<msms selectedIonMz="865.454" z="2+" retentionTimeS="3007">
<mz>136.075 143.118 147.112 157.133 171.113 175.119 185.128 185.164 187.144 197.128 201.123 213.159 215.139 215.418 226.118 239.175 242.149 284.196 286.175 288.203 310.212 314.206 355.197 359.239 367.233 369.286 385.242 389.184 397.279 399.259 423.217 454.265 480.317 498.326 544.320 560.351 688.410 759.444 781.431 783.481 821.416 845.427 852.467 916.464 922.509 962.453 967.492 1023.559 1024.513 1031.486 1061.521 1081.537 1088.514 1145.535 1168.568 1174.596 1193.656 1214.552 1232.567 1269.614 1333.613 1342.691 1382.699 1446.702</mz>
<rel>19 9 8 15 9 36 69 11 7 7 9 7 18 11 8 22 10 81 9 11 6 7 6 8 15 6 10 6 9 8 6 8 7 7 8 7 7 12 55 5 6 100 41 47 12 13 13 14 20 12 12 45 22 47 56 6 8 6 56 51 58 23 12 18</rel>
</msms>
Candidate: IAVLTSGGDAPGM(+15.99)NAAIR
Conf.: 98%
Runners-up: nothing close
Calculated monoisotopic mass: 1728.8829 Da
Explained intensity: 79%
Bond coverage: 13 of 17
Residues whose order the peaks leave open: I1-A2, P11-M13, N14-A15
Fragment assignments:
m/z 143.118: internal AV-CO
m/z 157.133: a2
m/z 171.113: internal AV
m/z 175.119: y1
m/z 185.128: b2
m/z 185.164: internal VL-CO
m/z 187.144: internal LT-CO
m/z 197.128: internal LT-H2O
m/z 213.159: internal VL
m/z 215.139: internal LT
m/z 226.118: internal APG
m/z 284.196: b3
m/z 288.203: y2
m/z 314.206: internal VLT
m/z 359.239: y3
m/z 369.286: a4
m/z 385.242: internal AVLT
m/z 397.279: b4
m/z 480.317: b5-H2O
m/z 498.326: b5
m/z 544.320: y5
m/z 781.431: y8-CH4SO
m/z 845.427: y8
m/z 852.467: y9-CH4SO
m/z 916.464: y9
m/z 967.492: y10-CH4SO
m/z 1024.513: y11-CH4SO
m/z 1031.486: y10
m/z 1081.537: y12-CH4SO
m/z 1088.514: y11
m/z 1145.535: y12
m/z 1168.568: b13-H2O
m/z 1214.552: y13-H2O
m/z 1232.567: y13
m/z 1269.614: y14-CH4SO
m/z 1333.613: y14
m/z 1382.699: y15-CH4SO
m/z 1446.702: y15

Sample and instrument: Cleaved with trypsin. Spectra were acquired on Q Exactive.